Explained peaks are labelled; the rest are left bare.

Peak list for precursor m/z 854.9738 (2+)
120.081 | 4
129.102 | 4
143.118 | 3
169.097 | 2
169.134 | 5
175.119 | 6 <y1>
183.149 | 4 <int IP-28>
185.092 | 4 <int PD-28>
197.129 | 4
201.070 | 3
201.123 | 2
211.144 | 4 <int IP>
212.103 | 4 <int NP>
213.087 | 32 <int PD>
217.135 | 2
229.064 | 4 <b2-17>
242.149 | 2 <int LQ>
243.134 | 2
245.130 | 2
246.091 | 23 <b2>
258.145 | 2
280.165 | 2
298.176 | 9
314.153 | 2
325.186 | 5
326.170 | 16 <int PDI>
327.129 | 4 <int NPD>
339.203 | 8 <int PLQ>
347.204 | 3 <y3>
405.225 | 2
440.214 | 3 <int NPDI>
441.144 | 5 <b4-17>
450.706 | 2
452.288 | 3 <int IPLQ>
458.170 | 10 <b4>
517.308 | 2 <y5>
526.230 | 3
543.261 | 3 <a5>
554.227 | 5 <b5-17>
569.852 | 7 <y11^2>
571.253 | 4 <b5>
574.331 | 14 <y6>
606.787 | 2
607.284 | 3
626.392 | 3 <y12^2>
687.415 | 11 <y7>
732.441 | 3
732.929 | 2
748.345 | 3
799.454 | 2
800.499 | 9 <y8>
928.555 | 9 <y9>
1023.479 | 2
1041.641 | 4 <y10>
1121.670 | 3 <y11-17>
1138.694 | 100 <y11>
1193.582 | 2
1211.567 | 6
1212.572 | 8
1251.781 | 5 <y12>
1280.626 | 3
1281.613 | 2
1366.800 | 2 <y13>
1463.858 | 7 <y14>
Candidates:
#1 MNPDIPLQLLGGITAR (prob. 0.99)
Modified residues: none
Calculated monoisotopic mass: 1707.9342 Da
Mass error: -0.7 ppm
Matched intensity: 76%
Residues the ladder does not order: M1-N2, G12-I13, T14-A15

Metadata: The protein sample was treated with trypsin for digestion. Note that the instrument was Q Exactive.